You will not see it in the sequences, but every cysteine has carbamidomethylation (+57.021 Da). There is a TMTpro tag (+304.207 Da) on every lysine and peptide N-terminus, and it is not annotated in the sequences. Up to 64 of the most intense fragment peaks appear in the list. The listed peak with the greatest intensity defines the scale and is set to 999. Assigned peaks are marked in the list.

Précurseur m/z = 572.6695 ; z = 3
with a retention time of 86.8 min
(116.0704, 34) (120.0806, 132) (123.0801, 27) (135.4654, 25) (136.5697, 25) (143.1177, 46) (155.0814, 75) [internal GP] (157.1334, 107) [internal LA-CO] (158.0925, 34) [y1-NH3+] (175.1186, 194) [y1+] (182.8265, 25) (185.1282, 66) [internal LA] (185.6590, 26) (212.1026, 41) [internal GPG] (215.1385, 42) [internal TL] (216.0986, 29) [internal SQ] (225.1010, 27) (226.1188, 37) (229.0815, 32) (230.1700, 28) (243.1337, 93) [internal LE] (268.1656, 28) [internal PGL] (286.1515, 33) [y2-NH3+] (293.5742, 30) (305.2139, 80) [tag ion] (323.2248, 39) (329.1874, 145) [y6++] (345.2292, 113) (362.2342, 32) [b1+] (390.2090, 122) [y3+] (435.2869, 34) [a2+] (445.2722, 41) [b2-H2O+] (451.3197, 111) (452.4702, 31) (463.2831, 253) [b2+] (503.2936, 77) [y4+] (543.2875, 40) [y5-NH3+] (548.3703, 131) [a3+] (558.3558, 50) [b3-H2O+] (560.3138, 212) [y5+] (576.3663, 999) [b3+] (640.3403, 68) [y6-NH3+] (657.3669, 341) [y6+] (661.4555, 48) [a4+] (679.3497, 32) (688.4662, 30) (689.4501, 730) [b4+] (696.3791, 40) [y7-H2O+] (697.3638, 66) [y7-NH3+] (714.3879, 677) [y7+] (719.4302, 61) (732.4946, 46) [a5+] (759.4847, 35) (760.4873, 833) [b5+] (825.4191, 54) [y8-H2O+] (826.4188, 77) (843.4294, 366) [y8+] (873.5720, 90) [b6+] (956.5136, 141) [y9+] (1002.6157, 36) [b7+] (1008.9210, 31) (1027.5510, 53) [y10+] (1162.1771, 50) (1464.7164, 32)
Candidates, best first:
1) GTLLALEGPGLSQR [99%]
Modifications: only the fixed ones; Mass error: -2.1 ppm; Backbone bonds with an ion: 12 of 13; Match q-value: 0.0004; Taxon: Homo sapiens; Observed mass: 1714.987 Da; Stretches of unproven order: S12-Q13

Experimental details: The sample originates from Homo sapiens. The proteins were cleaved with trypsin. MS2 spectra: HCD, acquired on Orbitrap Exploris 480.